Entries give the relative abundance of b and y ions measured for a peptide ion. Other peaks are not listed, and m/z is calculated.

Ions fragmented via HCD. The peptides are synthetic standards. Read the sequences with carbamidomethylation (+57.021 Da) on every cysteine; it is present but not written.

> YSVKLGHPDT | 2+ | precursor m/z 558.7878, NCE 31
120.066 2 y(1)
235.092 7 y(2)
251.103 32 b(2)
332.145 100 y(3)
384.206 16 y(7)^2
393.219 6 b(7)^2
433.740 16 y(8)^2
441.745 1 b(8)^2
469.204 9 y(4)
477.256 32 y(9)^2
478.266 4 b(4)
499.259 41 b(9)^2
526.226 20 y(5)
591.350 10 b(5)
639.310 42 y(6)
767.405 63 y(7)
785.430 72 b(7)
866.473 24 y(8)
953.505 21 y(9)

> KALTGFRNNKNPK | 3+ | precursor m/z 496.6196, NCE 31
147.113 22 y(1)
200.139 9 b(2)
244.166 37 y(2)
313.223 3 b(3)
358.208 5 y(3)
537.794 8 y(9)^2
565.825 5 b(10)^2
588.318 21 y(10)^2
622.847 12 b(11)^2
644.860 55 y(11)^2
671.373 11 b(12)^2
680.378 100 y(12)^2
1002.548 3 b(9)

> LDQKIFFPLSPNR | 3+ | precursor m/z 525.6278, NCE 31
175.119 8 y(1)
193.611 4 y(3)^2
229.118 9 b(2)
237.127 3 y(4)^2
289.162 2 y(2)
342.195 37 y(6)^2
357.177 6 b(3)
386.215 37 y(3)
415.730 3 y(7)^2
446.750 1 b(7)^2
473.247 100 y(4)
485.272 7 b(4)
495.276 3 b(8)^2
586.331 49 y(5)
598.356 9 b(5)
609.853 2 y(10)^2
673.883 1 y(11)^2
683.383 95 y(6)
731.396 2 y(12)^2
745.424 20 b(6)
830.452 7 y(7)
892.493 20 b(7)
977.520 6 y(8)
1090.604 3 y(9)

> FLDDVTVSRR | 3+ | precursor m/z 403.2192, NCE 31
175.119 9 y(1)
261.160 7 b(2)
309.688 5 y(5)^2
359.222 44 y(6)^2
416.735 32 y(7)^2
418.252 2 y(3)
474.249 100 y(8)^2
517.320 3 y(4)
530.791 59 y(9)^2
618.368 4 y(5)

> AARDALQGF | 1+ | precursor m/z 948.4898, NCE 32
299.183 68 b(3)
351.166 29 y(3)
414.210 100 b(4)
485.247 31 b(5)
598.331 29 b(6)
726.389 57 b(7)
783.411 28 b(8)
806.416 18 y(7)

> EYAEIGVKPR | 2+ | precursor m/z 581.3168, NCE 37
175.119 6 y(1)
272.172 21 y(2)
278.682 6 y(5)^2
293.113 20 b(2)
335.224 12 y(6)^2
364.150 13 b(3)
399.745 3 y(7)^2
400.267 18 y(3)
435.264 8 y(8)^2
493.193 5 b(4)
499.335 10 y(4)
516.795 3 y(9)^2
556.357 100 y(5)
669.441 54 y(6)
798.483 30 y(7)
869.520 46 y(8)
1032.584 2 y(9)

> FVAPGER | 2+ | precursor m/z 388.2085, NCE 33
175.119 33 y(1)
229.622 21 y(4)^2
247.144 27 b(2)
304.162 2 y(2)
361.183 12 y(3)
458.236 65 y(4)
529.273 100 y(5)
628.341 18 y(6)

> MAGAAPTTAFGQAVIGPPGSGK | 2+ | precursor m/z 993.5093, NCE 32
203.085 9 b(2)
204.134 4 y(2)
260.106 22 b(3)
291.166 3 y(3)
331.143 25 b(4)
348.188 3 y(4)
402.181 13 b(5)
445.241 17 y(5)
499.233 2 b(6)
542.293 75 y(6)
599.315 100 y(7)
701.329 3 b(8)
712.399 42 y(8)
772.366 3 b(9)
792.923 8 y(17)^2
811.467 15 y(9)
828.441 3 y(18)^2
882.504 15 y(10)
919.434 1 b(10)
1010.563 4 y(11)
1067.584 25 y(12)
1175.551 2 b(13)
1214.653 20 y(13)
1285.690 12 y(14)
1386.738 8 y(15)
1387.704 4 b(15)
1487.785 3 y(16)
1584.838 29 y(17)
1655.875 3 y(18)

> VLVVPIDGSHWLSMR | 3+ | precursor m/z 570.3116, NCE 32
175.119 3 y(1)
213.160 41 b(2)
312.228 18 b(3)
393.191 5 y(3)
411.297 1 b(4)
415.211 2 y(6)^2
487.237 5 y(8)^2
506.276 5 y(4)
544.751 13 y(9)^2
601.293 8 y(10)^2
649.819 100 y(11)^2
692.355 10 y(5)
699.353 16 y(12)^2
748.888 2 y(13)^2
829.414 6 y(6)
916.446 3 y(7)
973.467 9 y(8)
1088.494 22 y(9)
1201.578 6 y(10)
1298.631 10 y(11)

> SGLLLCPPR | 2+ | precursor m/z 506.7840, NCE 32
145.061 4 b(2)
175.119 7 y(1)
258.145 59 b(3)
265.131 4 y(4)^2
272.172 3 y(2)
321.673 2 y(5)^2
369.224 44 y(3)
371.229 16 b(4)
378.215 2 y(6)^2
484.313 4 b(5)
529.255 82 y(4)
642.339 100 y(5)
755.423 56 y(6)
868.507 4 y(7)